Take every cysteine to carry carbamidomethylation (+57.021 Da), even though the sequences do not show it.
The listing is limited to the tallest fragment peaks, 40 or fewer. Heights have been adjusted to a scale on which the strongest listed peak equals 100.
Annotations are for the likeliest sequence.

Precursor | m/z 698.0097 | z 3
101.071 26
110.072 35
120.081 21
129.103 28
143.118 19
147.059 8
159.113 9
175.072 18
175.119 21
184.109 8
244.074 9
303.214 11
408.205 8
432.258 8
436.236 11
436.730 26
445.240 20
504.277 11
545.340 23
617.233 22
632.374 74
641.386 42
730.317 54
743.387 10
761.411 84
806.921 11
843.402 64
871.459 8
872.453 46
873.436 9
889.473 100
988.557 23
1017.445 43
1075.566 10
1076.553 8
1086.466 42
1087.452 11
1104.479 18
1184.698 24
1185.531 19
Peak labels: no ion series assigned
Candidate: unknown
Neutral mass: 2091.007 Da

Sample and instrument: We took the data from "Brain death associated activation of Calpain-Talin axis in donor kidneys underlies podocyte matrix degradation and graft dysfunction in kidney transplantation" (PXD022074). Sample origin: Homo sapiens. Conditions of this sample: run type: fraction series; material: kidney cortex biopsy, pooled; fraction: gel slice 13. Cleavage enzyme: trypsin. Instrument | Q Exactive HF.